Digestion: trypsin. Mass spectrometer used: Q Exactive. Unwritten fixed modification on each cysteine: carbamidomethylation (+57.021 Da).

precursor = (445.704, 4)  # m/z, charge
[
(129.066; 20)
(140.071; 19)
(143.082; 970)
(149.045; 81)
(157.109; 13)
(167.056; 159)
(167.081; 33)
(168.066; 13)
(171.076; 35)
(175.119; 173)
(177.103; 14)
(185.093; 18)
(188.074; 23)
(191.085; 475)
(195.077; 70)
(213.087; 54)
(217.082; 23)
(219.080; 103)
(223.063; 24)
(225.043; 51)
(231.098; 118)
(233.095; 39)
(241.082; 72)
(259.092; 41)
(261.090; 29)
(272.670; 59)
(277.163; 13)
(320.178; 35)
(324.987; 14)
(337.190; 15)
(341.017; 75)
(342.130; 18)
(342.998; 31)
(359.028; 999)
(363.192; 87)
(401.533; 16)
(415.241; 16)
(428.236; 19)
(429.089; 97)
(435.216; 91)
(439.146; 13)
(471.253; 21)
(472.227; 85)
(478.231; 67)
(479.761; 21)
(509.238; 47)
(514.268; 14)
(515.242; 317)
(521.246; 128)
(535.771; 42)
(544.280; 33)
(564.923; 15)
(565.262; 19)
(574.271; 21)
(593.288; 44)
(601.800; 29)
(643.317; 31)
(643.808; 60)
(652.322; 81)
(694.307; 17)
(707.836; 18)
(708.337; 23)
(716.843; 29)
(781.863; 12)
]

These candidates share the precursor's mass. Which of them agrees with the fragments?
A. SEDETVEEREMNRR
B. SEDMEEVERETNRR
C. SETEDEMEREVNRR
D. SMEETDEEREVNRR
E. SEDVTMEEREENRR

(D)

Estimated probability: 99%
Ions assigned: y1 175.119, y4++ 272.670, y5++ 337.190, y6++ 415.241, y6+++ 277.163, y7++ 479.761, y7+++ 320.178, y8++ 544.280, y8+++ 363.192, y9++ 601.800, y9+++ 401.533, y10++ 652.322, y10+++ 435.216, y11++ 716.843, y11+++ 478.231, y12+++ 521.246, y13+++ 564.923, b2 219.080, y1-H2O 157.109, y3-NH3 428.236, y7-NH3++ 471.253, y8-NH3++ 535.771, y9-NH3++ 593.288, y10-H2O++ 643.317, y10-NH3++ 643.808, y11-H2O++ 707.836, a2 191.085, y13+++ M+1 565.262, y11-H2O++ M+1 708.337